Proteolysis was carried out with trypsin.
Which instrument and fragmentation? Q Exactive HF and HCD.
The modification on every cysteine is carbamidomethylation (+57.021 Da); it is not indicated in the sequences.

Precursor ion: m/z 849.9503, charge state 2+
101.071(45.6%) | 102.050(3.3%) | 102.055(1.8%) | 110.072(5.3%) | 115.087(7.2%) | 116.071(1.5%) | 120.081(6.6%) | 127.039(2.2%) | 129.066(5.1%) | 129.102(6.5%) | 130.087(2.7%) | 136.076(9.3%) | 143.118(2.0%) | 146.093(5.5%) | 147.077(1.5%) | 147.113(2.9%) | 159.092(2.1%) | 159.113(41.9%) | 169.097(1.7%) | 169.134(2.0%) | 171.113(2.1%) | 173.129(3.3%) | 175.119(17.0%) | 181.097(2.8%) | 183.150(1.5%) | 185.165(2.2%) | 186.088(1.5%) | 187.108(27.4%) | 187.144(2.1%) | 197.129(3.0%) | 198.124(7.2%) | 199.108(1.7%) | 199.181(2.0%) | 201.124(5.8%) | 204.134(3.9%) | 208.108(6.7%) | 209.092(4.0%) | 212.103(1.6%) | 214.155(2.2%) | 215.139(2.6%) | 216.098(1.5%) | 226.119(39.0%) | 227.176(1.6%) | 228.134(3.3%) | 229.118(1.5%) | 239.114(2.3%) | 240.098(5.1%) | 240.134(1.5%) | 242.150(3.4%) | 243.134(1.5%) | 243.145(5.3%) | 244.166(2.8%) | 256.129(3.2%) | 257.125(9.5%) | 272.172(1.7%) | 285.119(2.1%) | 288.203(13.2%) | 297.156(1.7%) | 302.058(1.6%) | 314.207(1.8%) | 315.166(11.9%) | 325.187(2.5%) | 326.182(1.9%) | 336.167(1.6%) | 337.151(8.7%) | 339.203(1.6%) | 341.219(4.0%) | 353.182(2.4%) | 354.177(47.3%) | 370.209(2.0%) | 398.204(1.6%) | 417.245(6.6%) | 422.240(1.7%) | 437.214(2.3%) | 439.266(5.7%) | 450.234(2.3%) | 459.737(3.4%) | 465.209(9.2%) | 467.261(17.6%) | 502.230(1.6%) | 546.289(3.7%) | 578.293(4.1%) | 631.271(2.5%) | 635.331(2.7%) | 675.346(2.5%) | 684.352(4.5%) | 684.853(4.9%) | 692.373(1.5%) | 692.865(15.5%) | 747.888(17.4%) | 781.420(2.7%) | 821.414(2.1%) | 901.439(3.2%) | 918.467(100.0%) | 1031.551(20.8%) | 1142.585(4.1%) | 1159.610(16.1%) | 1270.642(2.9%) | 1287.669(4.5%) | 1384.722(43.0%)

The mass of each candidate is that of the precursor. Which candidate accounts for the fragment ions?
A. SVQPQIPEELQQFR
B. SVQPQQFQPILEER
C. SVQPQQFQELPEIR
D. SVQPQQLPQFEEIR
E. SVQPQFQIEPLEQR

Choice D, SVQPQQLPQFEEIR.

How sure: 99%
Peak labels: 918.467 [y(7)], 354.177 [internal QPQ], 101.071 [immonium Q], 1384.722 [y(11)], 159.113 [a(2)], 226.119 [internal QP], 187.108 [b(2)], 1031.551 [y(8)], 467.261 [internal PQQL], 747.888 [y(12)-H2O(2+)], 175.119 [y(1)], 1159.610 [y(9)], 692.865 [y(11)(2+)], 288.203 [y(2)], 315.166 [b(3)], 257.125 [internal QQ], 198.124 [internal QP-CO], 120.081 [immonium F], 417.245 [y(3)], 684.853 [y(11)-NH3(2+) iso1], 684.352 [y(11)-NH3(2+)], 1287.669 [y(10)], 1142.585 [y(9)-NH3], 546.289 [y(4)], 242.150 [internal QL], 459.737 [y(7)(2+)], 228.134 [internal VQ], 901.439 [y(7)-NH3], 1270.642 [y(10)-NH3], 781.420 [b(7)], 635.331 [y(10)-H2O(2+)], 215.139 [internal EI-CO], 325.187 [internal VQP], 631.271 [internal PQFEE], 675.346 [y(5)-H2O], 214.155 [internal QL-CO], 821.414 [y(6)], 370.209 [internal QQL], 102.055 [immonium E], 169.097 [b(2)-H2O], 297.156 [b(3)-H2O], 502.230 [internal PQFE], 339.203 [internal QLP], 243.134 [internal EI], 692.373 [internal PQQLPQ]